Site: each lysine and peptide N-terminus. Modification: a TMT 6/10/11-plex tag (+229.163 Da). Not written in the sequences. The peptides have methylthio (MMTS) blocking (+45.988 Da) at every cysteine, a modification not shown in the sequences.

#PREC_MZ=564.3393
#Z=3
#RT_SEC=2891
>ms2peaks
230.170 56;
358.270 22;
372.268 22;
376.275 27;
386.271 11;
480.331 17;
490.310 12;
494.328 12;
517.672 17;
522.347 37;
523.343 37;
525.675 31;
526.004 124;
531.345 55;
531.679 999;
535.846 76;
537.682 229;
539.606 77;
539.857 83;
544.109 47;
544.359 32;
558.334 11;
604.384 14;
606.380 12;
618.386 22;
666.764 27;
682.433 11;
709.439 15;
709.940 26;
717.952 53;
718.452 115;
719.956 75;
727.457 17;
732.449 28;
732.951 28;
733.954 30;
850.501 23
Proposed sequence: RKPFT(ph)FK
Confidence: firm, 99%
Elemental formula: C69[13C]12H131N15[15N]3O18P
Precursor error: +1.2 ppm
Bonds covered: 5 of 6
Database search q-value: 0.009
Precursor neutral mass: 1689.996 Da
Residues whose order the peaks leave open: P3-F4
Peak annotations: 230.170 is intact tag, 372.268 is b2++, 376.275 is y1, 386.271 is b1, 494.328 is b4++, 523.343 is y2, 531.679 is prec-H3PO4+++, 535.846 is b5-H3PO4++, 558.334 is prec-H2O+++, 604.384 is y6-H3PO4++, 606.380 is y3-H3PO4, 850.501 is y5-H3PO4

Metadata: Sample source (organism): Mus musculus. Sample details: strain: C57BL/6J; material: quadriceps muscle; extract: TiO2 phosphopeptide enrichment (acetyl-lysine flow-through); sex: female; mixed groups: young, aged, aged + Corylin, pooled reference. The proteins had been digested by trypsin. The instrument used was Orbitrap Fusion Lumos.